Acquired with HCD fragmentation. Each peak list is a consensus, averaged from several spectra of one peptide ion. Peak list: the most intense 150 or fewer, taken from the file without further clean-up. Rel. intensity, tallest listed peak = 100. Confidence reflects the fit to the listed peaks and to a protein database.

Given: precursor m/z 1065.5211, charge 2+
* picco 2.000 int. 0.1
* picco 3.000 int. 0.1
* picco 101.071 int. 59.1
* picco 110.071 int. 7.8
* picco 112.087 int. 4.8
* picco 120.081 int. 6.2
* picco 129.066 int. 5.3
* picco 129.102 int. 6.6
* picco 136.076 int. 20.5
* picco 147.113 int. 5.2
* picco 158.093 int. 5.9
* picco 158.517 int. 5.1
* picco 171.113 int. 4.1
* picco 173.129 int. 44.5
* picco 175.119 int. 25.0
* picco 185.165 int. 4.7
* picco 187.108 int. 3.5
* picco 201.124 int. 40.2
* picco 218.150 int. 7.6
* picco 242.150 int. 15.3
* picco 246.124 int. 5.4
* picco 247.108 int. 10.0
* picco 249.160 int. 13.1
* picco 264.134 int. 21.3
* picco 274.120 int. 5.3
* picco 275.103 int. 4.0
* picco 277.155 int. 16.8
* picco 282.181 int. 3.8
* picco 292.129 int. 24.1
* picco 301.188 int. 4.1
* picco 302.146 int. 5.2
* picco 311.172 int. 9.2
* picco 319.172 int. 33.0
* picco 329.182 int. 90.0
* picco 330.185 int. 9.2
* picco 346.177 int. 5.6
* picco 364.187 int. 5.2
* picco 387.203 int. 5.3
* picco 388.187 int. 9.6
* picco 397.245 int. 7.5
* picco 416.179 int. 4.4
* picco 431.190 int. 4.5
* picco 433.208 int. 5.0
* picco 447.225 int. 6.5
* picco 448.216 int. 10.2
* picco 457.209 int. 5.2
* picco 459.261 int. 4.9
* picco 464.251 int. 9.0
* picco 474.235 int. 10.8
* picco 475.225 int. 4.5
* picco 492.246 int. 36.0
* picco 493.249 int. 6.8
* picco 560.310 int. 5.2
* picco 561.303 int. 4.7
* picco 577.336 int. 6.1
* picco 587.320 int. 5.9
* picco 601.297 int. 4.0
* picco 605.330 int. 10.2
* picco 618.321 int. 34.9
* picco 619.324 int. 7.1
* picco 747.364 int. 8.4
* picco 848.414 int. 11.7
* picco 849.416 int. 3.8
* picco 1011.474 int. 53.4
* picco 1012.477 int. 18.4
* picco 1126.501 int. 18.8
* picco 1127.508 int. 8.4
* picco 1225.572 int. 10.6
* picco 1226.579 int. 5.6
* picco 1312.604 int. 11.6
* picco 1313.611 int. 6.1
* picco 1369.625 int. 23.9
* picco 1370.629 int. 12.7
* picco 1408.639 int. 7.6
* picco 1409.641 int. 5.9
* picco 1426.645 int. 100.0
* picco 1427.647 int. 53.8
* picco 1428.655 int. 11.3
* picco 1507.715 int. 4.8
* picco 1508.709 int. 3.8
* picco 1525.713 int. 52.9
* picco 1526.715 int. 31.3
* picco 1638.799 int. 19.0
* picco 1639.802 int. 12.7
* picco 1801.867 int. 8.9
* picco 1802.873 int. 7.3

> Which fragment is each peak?
y1 +R	175.119
y3 +GS	319.172
y4 +E	448.216
y5 +L	561.303
y6 +G	618.321
y7 +E	747.364
y8 +T	848.414
y9 +Y	1011.474
y10 +D	1126.501
y11 +V	1225.572
y12 +S	1312.604
y13 +G	1369.625
y14 +G	1426.645
y15 +V	1525.713
y16 +L	1638.799
y17 +Y	1801.867
b2 +SL	201.124
b3 +Q	329.182
b4 +Y	492.246
b5 +L	605.330
y1-NH3	158.093
y3-NH3	302.146
y4-NH3	431.190
y6-NH3	601.297
y14-H2O	1408.639
y15-H2O	1507.715
b3-H2O	311.172
b4-H2O	474.235
b5-H2O	587.320
a2	173.129
a3	301.188
a4	464.251
a5	577.336
GL internal	171.113
SV internal	187.108
LQ internal	242.150
YL-CO internal	249.160
QY-CO internal	264.134
YL internal	277.155
QY internal	292.129
Q immonium	101.071
R-NH3 immonium	112.087
Y immonium	136.076
b3 13C	330.185
b4 13C	493.249
y6 13C	619.324
y8 13C	849.416
y9 13C	1012.477
y10 13C	1127.508
y11 13C	1226.579
y12 13C	1313.611
y13 13C	1370.629
y14-H2O 13C	1409.641
y14 13C	1427.647
y14 13C2	1428.655
y15-H2O 13C	1508.709
y15 13C	1526.715
y16 13C	1639.802
y17 13C	1802.873

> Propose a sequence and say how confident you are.
1. SLQYLVGGSVDYTEGLEGSR (prob. 0.99)

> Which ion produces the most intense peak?
Peak m/z 1426.645 -> y14: the last 14 residues (GGSVDYTEGLEGSR), charge 1+.

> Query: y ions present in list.
y1, y3, y4, y5, y6, y7, y8, y9, y10, y11, y12, y13, y14, y15, y16 and y17.

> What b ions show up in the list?
b2, b3, b4 and b5.